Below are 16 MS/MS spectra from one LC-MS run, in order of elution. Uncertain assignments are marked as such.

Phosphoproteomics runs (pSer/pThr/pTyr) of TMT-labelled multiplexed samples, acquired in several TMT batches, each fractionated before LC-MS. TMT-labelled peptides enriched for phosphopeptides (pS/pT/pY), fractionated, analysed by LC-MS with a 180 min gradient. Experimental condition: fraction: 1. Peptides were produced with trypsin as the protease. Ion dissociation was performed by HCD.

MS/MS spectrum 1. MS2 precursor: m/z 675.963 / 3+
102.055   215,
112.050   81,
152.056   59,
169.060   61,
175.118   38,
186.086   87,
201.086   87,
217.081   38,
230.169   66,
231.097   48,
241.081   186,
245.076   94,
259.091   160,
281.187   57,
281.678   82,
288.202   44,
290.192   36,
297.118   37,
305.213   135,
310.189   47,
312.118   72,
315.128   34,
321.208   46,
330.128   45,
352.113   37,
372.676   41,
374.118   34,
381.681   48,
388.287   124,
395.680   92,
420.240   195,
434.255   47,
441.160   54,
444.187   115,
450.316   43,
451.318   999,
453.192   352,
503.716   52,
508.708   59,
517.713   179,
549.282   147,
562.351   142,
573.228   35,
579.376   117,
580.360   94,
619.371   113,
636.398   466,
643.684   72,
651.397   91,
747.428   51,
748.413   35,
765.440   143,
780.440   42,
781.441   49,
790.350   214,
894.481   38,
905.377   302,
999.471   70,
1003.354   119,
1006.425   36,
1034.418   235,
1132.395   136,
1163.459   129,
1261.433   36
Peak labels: {"y1": 451.32, "y2": 579.38, "y2^2": 290.19, "y3": 636.40, "y4": 765.44, "y5": 894.48, "b1": 420.24, "b2": 549.28, "b6": 1003.35, "b7": 1132.40, "b8": 1261.43, "y2-NH3": 562.35, "y2-NH3^2": 281.68, "y3-NH3": 619.37, "y3-NH3^2": 310.19, "y4-H2O": 747.43, "y4-NH3": 748.41, "b5-H3PO4": 790.35, "b6-H3PO4": 905.38, "b7-H3PO4": 1034.42, "b8-H3PO4": 1163.46, "internal-GQ": 186.09, "internal-DE-CO": 217.08, "internal-EE-CO": 231.10, "internal-EE-H2O": 241.08, "internal-DE": 245.08, "internal-EE": 259.09, "internal-EGQ-H2O": 297.12, "internal-EGQ": 315.13, "internal-DEE": 374.12, "E immonium": 102.06, "whole tag": 305.21}
Interpretation: (tmtpro)-DEGS(ph)DDEEEGQK(tmtpro)
Estimated probability: 99%
Mods: a TMTpro tag on the N-terminus, phosphorylation on S4 and a TMTpro tag on K12

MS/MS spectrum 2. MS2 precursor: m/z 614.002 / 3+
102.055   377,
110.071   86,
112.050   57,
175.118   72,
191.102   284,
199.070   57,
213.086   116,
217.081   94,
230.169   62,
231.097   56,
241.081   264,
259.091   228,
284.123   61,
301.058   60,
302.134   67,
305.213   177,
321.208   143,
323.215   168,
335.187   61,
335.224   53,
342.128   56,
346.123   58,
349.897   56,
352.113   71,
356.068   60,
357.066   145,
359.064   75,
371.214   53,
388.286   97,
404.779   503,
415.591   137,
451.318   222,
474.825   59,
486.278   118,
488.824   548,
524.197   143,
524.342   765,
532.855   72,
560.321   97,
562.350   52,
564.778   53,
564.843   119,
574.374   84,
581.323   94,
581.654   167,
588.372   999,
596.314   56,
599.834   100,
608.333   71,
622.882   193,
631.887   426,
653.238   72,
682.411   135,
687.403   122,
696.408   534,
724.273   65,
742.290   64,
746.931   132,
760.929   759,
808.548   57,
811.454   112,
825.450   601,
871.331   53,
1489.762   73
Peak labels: {"y2": 191.10, "b2": 808.55, "b2^2": 404.78, "b4^2": 488.82, "b5^2": 524.34, "b6^2": 588.37, "b7^2": 631.89, "b8^2": 696.41, "b9^2": 760.93, "b10^2": 825.45, "y3-H2O": 302.13, "b7-H2O^2": 622.88, "b8-H2O^2": 687.40, "internal-SE-H2O": 199.07, "internal-ET-H2O": 213.09, "internal-SE": 217.08, "internal-ET": 231.10, "internal-EE-H2O": 241.08, "internal-EE": 259.09, "internal-SEE": 346.12, "E immonium": 102.06, "whole tag": 305.21}
Interpretation: (tmtpro)-AK(tmtpro)PAAQSEEETA
Estimated probability: 99%
Mods: a TMTpro tag on the N-terminus and a TMTpro tag on K2

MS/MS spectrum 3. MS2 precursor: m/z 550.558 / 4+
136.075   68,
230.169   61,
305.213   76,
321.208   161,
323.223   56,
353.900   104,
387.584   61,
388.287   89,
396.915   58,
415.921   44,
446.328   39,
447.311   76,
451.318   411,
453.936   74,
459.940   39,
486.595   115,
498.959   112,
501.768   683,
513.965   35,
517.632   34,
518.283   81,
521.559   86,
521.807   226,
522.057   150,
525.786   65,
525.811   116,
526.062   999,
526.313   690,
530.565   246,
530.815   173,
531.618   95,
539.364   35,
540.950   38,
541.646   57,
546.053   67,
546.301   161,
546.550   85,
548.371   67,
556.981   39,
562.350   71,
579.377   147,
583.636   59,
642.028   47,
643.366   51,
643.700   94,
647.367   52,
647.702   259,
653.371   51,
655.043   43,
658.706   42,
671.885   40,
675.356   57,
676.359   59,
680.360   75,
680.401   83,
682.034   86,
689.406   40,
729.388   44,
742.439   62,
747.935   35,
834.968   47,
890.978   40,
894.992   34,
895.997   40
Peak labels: {"y1": 451.32, "y2": 579.38, "y3": 742.44, "b2^2": 447.31, "b7^2": 729.39, "b7^3": 486.60, "b8^3": 540.95, "b9^3": 583.64, "y2-NH3": 562.35, "b7-H3PO4^2": 680.40, "precursor-H3PO4^4": 526.06, "precursor-H2O^4": 546.05, "precursor-NH3^4": 546.30, "Y immonium": 136.08, "whole tag": 305.21, "precursor-H3PO4^4+i": 526.31, "precursor-NH3^4+i": 546.55}
Interpretation: (tmtpro)-K(tmtpro)RPS(ph)EGNYQK(tmtpro)
Estimated probability: 35%

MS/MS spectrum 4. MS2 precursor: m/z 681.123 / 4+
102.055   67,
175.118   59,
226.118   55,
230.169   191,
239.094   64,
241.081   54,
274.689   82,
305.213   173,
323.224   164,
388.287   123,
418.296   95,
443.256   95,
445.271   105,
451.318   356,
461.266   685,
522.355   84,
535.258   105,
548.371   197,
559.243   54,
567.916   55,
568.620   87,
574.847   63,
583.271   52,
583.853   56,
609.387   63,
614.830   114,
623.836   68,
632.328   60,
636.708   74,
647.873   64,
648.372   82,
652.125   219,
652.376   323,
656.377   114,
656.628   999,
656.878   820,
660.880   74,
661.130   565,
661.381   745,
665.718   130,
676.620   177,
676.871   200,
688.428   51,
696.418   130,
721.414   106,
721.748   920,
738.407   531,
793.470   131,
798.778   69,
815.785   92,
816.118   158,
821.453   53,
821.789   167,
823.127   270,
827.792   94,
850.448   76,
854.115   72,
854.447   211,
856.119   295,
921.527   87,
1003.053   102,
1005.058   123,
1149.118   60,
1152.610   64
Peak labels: {"y1": 451.32, "y2": 522.36, "y3": 609.39, "y4": 696.42, "y5": 793.47, "y12^2": 738.41, "y13^3": 636.71, "y14^3": 665.72, "y16^3": 721.75, "b2": 559.24, "b6^2": 623.84, "b2-H3PO4": 461.27, "b6-H3PO4^2": 574.85, "b6-H2O^2": 614.83, "precursor-H3PO4^4": 656.63, "precursor-H2O^4": 676.62, "precursor-NH3^4": 676.87, "internal-PASK(tmtpro)": 688.43, "whole tag": 305.21, "precursor-H3PO4^4+i": 656.88}
Interpretation: (tmtpro)-SS(ph)PASK(tmtpro)PGSTPSRPSSAK(tmtpro)
Estimated probability: 75%
Next best: (tmtpro)-S(ph)SPASK(tmtpro)PGSTPSRPSSAK(tmtpro) - 20%

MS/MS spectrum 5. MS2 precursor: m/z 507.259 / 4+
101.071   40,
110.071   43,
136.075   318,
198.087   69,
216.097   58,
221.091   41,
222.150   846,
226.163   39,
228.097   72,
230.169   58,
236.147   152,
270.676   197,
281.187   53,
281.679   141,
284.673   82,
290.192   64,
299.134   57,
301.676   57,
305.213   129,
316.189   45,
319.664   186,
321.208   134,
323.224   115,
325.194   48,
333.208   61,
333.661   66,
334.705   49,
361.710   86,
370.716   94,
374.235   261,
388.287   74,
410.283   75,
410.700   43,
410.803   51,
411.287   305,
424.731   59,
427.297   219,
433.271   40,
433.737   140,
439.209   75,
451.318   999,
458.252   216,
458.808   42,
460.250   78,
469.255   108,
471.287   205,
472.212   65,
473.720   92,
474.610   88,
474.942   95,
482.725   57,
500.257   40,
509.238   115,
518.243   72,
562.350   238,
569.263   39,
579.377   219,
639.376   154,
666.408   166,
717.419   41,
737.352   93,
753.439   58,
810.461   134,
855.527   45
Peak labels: {"y1": 451.32, "y1^2": 226.16, "y2": 579.38, "y2^2": 290.19, "y3": 666.41, "y4": 753.44, "y5": 810.46, "b1": 472.21, "b2": 569.26, "b4": 737.35, "y2-NH3": 562.35, "y2-NH3^2": 281.68, "y3-NH3^2": 325.19, "b2-H3PO4": 471.29, "b4-H3PO4": 639.38, "internal-GSA-H2O": 198.09, "internal-GSA": 216.10, "Q immonium": 101.07, "Y immonium": 136.08, "whole tag": 305.21}
Interpretation: (tmtpro)-S(ph)PPATGSAYGSSQK(tmtpro)
Estimated probability: 99%
Mods: a TMTpro tag on the N-terminus, phosphorylation on S1 and a TMTpro tag on K14

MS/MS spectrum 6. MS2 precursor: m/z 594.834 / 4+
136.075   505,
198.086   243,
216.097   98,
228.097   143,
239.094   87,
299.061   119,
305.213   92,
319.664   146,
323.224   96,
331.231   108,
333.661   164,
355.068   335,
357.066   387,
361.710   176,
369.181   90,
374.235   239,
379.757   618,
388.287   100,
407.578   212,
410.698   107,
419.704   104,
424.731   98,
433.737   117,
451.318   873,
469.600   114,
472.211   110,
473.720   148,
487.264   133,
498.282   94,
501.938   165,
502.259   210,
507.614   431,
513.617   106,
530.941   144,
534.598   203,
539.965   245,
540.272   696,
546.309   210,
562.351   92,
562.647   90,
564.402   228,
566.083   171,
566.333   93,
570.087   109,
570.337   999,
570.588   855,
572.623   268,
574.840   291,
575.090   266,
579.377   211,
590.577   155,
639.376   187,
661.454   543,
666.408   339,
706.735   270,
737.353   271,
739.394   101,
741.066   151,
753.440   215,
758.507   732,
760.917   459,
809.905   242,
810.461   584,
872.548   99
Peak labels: {"y1": 451.32, "y2": 564.40, "y3": 661.45, "y3^2": 331.23, "y4": 758.51, "y4^2": 379.76, "y5": 872.55, "b7^3": 502.26, "b8^2": 809.91, "b8^3": 540.27, "b9^3": 572.62, "b6-H3PO4^2": 639.38, "b8-H3PO4^2": 760.92, "precursor-H3PO4^4": 570.34, "precursor-NH3^4": 590.58, "whole tag": 305.21, "precursor-H3PO4^4+i": 570.59}
Interpretation: (tmtpro)-EK(tmtpro)RES(ph)GENPPLK(tmtpro)
Estimated probability: 95%
Mods: a TMTpro tag on the N-terminus, a TMTpro tag on K2, phosphorylation on S5 and a TMTpro tag on K12

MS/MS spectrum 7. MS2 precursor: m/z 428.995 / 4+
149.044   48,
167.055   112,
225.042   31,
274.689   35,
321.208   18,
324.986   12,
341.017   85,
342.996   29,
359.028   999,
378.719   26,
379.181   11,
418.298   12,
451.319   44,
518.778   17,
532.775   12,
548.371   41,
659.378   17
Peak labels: {"y1": 451.32, "y2": 548.37, "y2^2": 274.69, "b3^2": 379.18, "b6^2": 532.78, "b3-H3PO4": 659.38, "b4-H3PO4^2": 378.72}
Interpretation: (tmtpro)-ERS(ph)PPLTPK(tmtpro)
Estimated probability: 85%
Mods: a TMTpro tag on the N-terminus, phosphorylation on S3 and a TMTpro tag on K9

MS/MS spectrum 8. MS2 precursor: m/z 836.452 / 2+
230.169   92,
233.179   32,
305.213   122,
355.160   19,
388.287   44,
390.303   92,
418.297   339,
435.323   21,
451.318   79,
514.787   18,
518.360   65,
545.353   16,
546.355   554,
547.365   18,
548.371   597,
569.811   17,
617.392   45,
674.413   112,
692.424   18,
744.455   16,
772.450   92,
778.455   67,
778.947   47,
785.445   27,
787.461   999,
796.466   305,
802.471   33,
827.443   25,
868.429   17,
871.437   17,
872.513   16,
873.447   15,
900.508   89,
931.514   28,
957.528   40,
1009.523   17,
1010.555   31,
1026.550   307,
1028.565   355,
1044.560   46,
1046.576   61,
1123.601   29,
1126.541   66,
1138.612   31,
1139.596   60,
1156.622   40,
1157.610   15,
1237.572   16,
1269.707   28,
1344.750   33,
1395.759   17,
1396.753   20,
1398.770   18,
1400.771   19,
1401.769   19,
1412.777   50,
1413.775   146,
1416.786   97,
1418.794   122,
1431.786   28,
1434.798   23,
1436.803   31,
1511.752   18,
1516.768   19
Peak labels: {"y1": 451.32, "y2": 548.37, "y7": 1126.54, "b1": 418.30, "b2": 546.36, "b4": 772.45, "b5": 900.51, "b6": 957.53, "y3-H3PO4": 617.39, "y4-H3PO4": 674.41, "y5-H3PO4": 802.47, "y6-H3PO4": 931.51, "y7-H3PO4": 1028.57, "y7-H3PO4^2": 514.79, "y8-H3PO4": 1156.62, "y8-NH3": 1237.57, "b7-H3PO4": 1026.55, "b8-H3PO4": 1123.60, "a1": 390.30, "a2": 518.36, "a4": 744.46, "a5": 872.51, "precursor-H3PO4^2": 787.46, "precursor-H2O^2": 827.44, "internal-QPE": 355.16, "whole tag": 305.21}
Interpretation: (tmtpro)-LQPEQGS(ph)PK(tmtpro)
Estimated probability: 99%
Mods: a TMTpro tag on the N-terminus, phosphorylation on S7 and a TMTpro tag on K9

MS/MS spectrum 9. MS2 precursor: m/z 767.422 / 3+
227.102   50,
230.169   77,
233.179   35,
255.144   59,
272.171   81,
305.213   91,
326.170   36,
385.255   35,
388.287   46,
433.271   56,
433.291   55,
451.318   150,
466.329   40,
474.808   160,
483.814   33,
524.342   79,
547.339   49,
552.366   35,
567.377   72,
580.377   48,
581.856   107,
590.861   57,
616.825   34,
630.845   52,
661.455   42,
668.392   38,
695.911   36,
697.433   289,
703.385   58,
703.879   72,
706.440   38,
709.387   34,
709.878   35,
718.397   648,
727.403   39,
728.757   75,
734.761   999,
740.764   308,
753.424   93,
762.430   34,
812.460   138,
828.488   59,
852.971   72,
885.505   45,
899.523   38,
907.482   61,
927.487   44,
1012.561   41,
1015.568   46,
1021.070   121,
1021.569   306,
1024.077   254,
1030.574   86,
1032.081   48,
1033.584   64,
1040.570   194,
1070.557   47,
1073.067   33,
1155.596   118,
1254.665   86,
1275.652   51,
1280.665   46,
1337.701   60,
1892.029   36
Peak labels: {"y2": 272.17, "y3": 385.26, "y6": 697.43, "y7": 812.46, "y8": 927.49, "y9": 1040.57, "y10": 1155.60, "y11": 1254.67, "b1": 433.27, "b2^2": 433.29, "b5^2": 630.85, "y2-NH3": 255.14, "y12-H3PO4": 1337.70, "y13-H3PO4^2": 885.51, "b3-H3PO4^2": 474.81, "b4-H3PO4^2": 524.34, "b5-H3PO4^2": 581.86, "b7-H3PO4^2": 695.91, "b8-H3PO4^2": 753.42, "b10-H3PO4^2": 852.97, "precursor-H3PO4^3": 734.76, "whole tag": 305.21}
Interpretation: (tmtpro)-QK(tmtpro)T(ph)VDIDDAQILPR
Estimated probability: 99%
Mods: a TMTpro tag on the N-terminus, a TMTpro tag on K2 and phosphorylation on T3

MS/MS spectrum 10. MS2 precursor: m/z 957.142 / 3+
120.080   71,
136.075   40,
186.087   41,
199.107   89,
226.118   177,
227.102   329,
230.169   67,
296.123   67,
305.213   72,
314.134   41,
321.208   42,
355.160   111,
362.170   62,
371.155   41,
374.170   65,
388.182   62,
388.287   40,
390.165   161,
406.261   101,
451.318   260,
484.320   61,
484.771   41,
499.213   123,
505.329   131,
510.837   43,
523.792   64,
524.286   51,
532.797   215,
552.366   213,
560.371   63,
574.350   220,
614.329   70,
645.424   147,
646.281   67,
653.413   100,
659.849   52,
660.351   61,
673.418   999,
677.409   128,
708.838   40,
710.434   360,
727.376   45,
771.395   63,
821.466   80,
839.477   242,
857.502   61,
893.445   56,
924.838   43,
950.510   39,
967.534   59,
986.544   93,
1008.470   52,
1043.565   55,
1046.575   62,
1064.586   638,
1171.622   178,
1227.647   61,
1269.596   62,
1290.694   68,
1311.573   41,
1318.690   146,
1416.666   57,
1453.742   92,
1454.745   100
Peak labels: {"y1": 451.32, "y2": 552.37, "y3": 653.41, "y4": 710.43, "y5": 839.48, "y6": 967.53, "y7": 1064.59, "y7^2": 532.80, "y8": 1227.65, "y8^2": 614.33, "y10": 1453.74, "y10^2": 727.38, "y13^2": 893.45, "b1": 406.26, "b2": 505.33, "b4": 771.40, "b9": 1269.60, "b10": 1416.67, "y5-H2O": 821.47, "y6-NH3": 950.51, "y7-H2O": 1046.58, "y7-H2O^2": 523.79, "y7-NH3^2": 524.29, "b3-H3PO4": 574.35, "b4-H3PO4": 673.42, "b6-H3PO4": 857.50, "b7-H3PO4": 986.54, "b8-H3PO4": 1043.57, "b9-H3PO4": 1171.62, "b10-H3PO4": 1318.69, "internal-GQ": 186.09, "internal-PE-CO": 199.11, "internal-PQ": 226.12, "internal-PE": 227.10, "internal-PSE-H2O": 296.12, "internal-PSE": 314.13, "internal-PQE": 355.16, "internal-PSEG": 371.16, "internal-FPE": 374.17, "internal-PEY": 390.17, "internal-PSEGQ": 499.21, "internal-PSEGQF": 646.28, "F immonium": 120.08, "Y immonium": 136.08, "whole tag": 305.21, "y10+i": 1454.75}
Interpretation: (tmtpro)-TVS(ph)VPSEGQFPEYPQEGTTK(tmtpro)
Estimated probability: 98%
Mods: a TMTpro tag on the N-terminus, phosphorylation on S3 and a TMTpro tag on K20

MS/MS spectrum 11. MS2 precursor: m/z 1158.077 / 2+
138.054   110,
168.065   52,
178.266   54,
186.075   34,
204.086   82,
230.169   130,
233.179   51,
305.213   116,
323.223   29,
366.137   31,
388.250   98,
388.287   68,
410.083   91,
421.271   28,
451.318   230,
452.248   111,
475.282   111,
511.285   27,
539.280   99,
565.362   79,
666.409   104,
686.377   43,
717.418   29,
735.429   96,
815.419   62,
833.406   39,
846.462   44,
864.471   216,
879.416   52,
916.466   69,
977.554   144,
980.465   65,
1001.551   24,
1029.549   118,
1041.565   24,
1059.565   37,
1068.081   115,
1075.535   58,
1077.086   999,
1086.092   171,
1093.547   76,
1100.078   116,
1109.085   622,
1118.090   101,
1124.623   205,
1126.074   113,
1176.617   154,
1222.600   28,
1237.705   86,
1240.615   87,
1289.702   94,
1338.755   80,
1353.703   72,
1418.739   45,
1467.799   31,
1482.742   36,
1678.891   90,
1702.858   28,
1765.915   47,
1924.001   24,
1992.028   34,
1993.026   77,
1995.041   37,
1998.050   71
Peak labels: {"y1": 451.32, "y2": 565.36, "y3": 666.41, "y4": 833.41, "y6": 1075.54, "y7": 1222.60, "b1": 452.25, "b2": 539.28, "b5": 879.42, "b6": 980.47, "b7": 1093.55, "b8": 1240.62, "b9": 1353.70, "b10": 1482.74, "y4-H3PO4": 735.43, "y5-H3PO4": 864.47, "y6-H3PO4": 977.55, "y7-H3PO4": 1124.62, "y8-H3PO4": 1237.71, "y9-H3PO4": 1338.76, "y10-H3PO4": 1467.80, "y12-H3PO4": 1678.89, "y13-H3PO4": 1765.92, "b2-CH4SO": 475.28, "b4-CH4SO": 686.38, "b5-CH4SO": 815.42, "b6-CH4SO": 916.47, "b7-CH4SO": 1029.55, "b8-CH4SO": 1176.62, "b9-CH4SO": 1289.70, "b10-CH4SO": 1418.74, "a2": 511.29, "precursor-H3PO4^2": 1109.09, "precursor-CH4SO^2": 1126.07, "whole tag": 305.21}
Interpretation: (tmtpro)-M(ox)SPNETLFLES(ph)TNK(tmtpro)
Estimated probability: 98%
Mods: a TMTpro tag on the N-terminus, oxidation on M1, phosphorylation on S11 and a TMTpro tag on K14

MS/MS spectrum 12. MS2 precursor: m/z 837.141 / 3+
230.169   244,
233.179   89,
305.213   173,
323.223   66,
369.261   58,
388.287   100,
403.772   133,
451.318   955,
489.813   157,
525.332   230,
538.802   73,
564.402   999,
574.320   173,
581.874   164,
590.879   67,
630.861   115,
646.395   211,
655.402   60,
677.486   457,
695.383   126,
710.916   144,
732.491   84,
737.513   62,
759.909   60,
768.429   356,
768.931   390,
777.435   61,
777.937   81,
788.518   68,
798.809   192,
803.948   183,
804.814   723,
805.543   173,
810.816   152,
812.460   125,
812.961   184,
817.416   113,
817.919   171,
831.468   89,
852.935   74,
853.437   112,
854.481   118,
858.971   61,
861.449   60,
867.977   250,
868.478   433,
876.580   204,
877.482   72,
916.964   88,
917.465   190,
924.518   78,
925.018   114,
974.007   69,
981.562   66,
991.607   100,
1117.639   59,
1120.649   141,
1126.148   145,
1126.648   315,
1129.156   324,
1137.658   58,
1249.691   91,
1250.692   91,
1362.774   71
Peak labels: {"y1": 451.32, "y2": 564.40, "y3": 677.49, "y4": 805.54, "y5": 876.58, "y6": 991.61, "y7": 1120.65, "y8": 1249.69, "y9": 1362.77, "b1": 737.51, "b1^2": 369.26, "b4^2": 538.80, "b5^2": 574.32, "b6^2": 630.86, "b7^2": 695.38, "b8^2": 759.91, "b9^2": 817.42, "b10^2": 852.94, "b11^2": 916.96, "y4-NH3": 788.52, "b2-H3PO4^2": 403.77, "b4-H3PO4^2": 489.81, "b5-H3PO4^2": 525.33, "b6-H3PO4^2": 581.87, "b7-H3PO4^2": 646.40, "b8-H3PO4^2": 710.92, "b9-H3PO4^2": 768.43, "b10-H3PO4^2": 803.95, "b11-H3PO4^2": 867.98, "b12-H3PO4^2": 924.52, "precursor-NH3^3": 831.47, "whole tag": 305.21, "b9-H3PO4^2+i": 768.93, "b9^2+i": 817.92, "b10^2+i": 853.44, "b11-H3PO4^2+i": 868.48, "b11^2+i": 917.47, "b12-H3PO4^2+i": 925.02, "y8+i": 1250.69}
Interpretation: (tmtpro)-K(tmtpro)S(ph)TAALEEDAQILK(tmtpro)
Estimated probability: 95%
Mods: a TMTpro tag on the N-terminus, a TMTpro tag on K1, phosphorylation on S2 and a TMTpro tag on K14

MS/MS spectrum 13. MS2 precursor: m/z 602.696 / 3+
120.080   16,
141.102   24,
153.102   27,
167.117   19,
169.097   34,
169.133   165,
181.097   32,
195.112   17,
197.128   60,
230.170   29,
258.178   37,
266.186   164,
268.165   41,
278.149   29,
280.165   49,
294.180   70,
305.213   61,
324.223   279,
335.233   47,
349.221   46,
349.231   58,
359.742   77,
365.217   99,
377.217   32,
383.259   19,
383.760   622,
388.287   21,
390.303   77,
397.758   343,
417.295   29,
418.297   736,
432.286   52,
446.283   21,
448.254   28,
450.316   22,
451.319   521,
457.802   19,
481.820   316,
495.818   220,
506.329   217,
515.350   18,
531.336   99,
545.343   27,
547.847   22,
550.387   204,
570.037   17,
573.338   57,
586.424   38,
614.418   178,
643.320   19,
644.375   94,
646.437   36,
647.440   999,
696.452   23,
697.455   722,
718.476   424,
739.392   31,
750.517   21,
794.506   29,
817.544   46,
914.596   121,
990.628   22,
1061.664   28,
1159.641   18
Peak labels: {"y1": 451.32, "y2": 550.39, "y3": 647.44, "y3^2": 324.22, "y4": 718.48, "y4^2": 359.74, "y5": 817.54, "y6": 914.60, "y6^2": 457.80, "y7^2": 506.33, "b1": 418.30, "b2": 515.35, "b3": 614.42, "b8": 1159.64, "y8-H3PO4^2": 547.85, "b4-H3PO4": 697.46, "b5-H3PO4": 794.51, "b7-H3PO4": 990.63, "b8-H3PO4": 1061.66, "a1": 390.30, "a3": 586.42, "precursor-H3PO4^3": 570.04, "internal-AP-CO": 141.10, "internal-PP-CO": 167.12, "internal-AP": 169.10, "internal-PV-CO": 169.13, "internal-PP": 195.11, "internal-PV": 197.13, "internal-PVA": 268.17, "internal-PPV": 294.18, "internal-PPVA": 365.22, "whole tag": 305.21}
Interpretation: (tmtpro)-IPVT(ph)PPVAPVK(tmtpro)
Estimated probability: 99%
Mods: a TMTpro tag on the N-terminus, phosphorylation on T4 and a TMTpro tag on K11

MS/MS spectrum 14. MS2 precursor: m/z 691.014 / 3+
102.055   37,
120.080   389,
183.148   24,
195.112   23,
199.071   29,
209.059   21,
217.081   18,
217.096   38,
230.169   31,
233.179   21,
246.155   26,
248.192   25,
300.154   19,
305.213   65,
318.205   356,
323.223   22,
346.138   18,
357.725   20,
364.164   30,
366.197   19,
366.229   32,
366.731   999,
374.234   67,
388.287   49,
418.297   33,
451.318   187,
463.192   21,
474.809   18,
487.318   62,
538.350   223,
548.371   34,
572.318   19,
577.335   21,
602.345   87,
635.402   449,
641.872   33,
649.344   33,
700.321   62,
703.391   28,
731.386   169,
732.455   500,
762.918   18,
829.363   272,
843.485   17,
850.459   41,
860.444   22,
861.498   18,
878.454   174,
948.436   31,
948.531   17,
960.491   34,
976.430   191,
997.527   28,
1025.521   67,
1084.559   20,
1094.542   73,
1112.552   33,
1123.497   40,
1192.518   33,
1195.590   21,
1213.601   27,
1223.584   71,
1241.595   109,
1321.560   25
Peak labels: {"y1": 451.32, "y2": 538.35, "y3": 635.40, "y3^2": 318.21, "y4": 732.46, "y4^2": 366.73, "y5": 861.50, "y6": 948.53, "b3": 700.32, "b4": 829.36, "b5": 976.43, "b6": 1123.50, "y4-H2O^2": 357.73, "y5-H2O": 843.49, "b2-H3PO4": 487.32, "b3-H3PO4": 602.35, "b4-H3PO4": 731.39, "b5-H3PO4": 878.45, "b6-H3PO4": 1025.52, "b7-H3PO4": 1112.55, "b7-H2O": 1192.52, "b8-H3PO4": 1241.60, "b8-H2O": 1321.56, "a5": 948.44, "internal-PP": 195.11, "internal-SE-H2O": 199.07, "internal-SE": 217.08, "E immonium": 102.06, "F immonium": 120.08, "whole tag": 305.21}
Interpretation: (tmtpro)-S(ph)IDEFFSEPPSK(tmtpro)
Estimated probability: 98%
Mods: a TMTpro tag on the N-terminus, phosphorylation on S1 and a TMTpro tag on K12

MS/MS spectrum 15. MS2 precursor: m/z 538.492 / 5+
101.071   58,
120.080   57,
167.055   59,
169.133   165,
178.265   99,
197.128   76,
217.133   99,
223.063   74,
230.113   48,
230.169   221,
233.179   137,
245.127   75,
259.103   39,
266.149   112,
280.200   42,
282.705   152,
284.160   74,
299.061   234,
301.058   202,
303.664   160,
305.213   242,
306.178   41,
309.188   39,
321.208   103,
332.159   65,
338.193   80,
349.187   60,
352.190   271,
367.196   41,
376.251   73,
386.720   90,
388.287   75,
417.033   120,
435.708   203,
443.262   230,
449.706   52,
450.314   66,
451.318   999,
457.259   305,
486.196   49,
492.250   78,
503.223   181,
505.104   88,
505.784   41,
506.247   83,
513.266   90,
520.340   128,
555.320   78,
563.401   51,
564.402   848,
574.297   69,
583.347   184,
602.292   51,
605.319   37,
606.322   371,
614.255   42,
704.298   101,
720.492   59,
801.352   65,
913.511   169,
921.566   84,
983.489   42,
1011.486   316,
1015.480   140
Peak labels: {"y1": 451.32, "y2": 564.40, "y2^2": 282.71, "y4": 720.49, "y6": 921.57, "y8^2": 583.35, "b1": 376.25, "b3": 704.30, "b4": 801.35, "b6": 1011.49, "b3-H3PO4": 606.32, "b6-H3PO4": 913.51, "a6": 983.49, "internal-SNG": 259.10, "internal-PVS-H2O": 266.15, "internal-PVS": 284.16, "internal-PFS": 332.16, "internal-PFSNG": 503.22, "internal-PVSTQ": 513.27, "internal-PFSNGV": 602.29, "Q immonium": 101.07, "F immonium": 120.08, "whole tag": 305.21}
Interpretation: (tmtpro)-AM(ox)T(ph)PPLPVSTQPFSNGVLK(tmtpro)
Estimated probability: 98%
Mods: a TMTpro tag on the N-terminus, oxidation on M2, phosphorylation on T3 and a TMTpro tag on K19

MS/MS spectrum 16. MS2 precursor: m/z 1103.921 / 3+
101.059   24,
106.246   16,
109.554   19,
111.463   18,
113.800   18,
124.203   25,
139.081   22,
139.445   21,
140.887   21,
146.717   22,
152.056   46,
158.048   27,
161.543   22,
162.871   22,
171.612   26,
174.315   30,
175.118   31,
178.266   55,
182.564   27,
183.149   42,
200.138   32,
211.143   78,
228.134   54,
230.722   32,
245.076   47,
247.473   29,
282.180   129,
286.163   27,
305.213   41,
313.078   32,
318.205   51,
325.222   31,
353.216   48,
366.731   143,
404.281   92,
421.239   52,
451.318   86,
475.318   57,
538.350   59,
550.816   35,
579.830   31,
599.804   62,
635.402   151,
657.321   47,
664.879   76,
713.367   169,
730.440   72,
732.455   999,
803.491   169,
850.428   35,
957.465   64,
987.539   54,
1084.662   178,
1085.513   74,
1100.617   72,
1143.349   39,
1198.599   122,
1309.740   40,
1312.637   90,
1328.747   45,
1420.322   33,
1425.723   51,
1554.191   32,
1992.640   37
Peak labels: {"y1": 451.32, "y2": 538.35, "y3": 635.40, "y3^2": 318.21, "y4": 732.46, "y4^2": 366.73, "y5": 803.49, "y8": 1084.66, "b1": 404.28, "b2": 475.32, "b6": 957.47, "b7": 1085.51, "b8": 1198.60, "b9": 1312.64, "b10": 1425.72, "b5-H3PO4": 730.44, "b7-H3PO4": 987.54, "b8-H3PO4": 1100.62, "internal-PL-CO": 183.15, "internal-LN-CO": 200.14, "internal-PL": 211.14, "internal-LN": 228.13, "internal-ED": 245.08, "internal-PLA": 282.18, "internal-PLAA": 353.22, "whole tag": 305.21}
Interpretation: (tmtpro)-VASS(ph)VEQLNIIEDEVSQPLAAPPSK(tmtpro)
Estimated probability: 55%
Next best: (tmtpro)-VAS(ph)SVEQLNIIEDEVSQPLAAPPSK(tmtpro) - 40%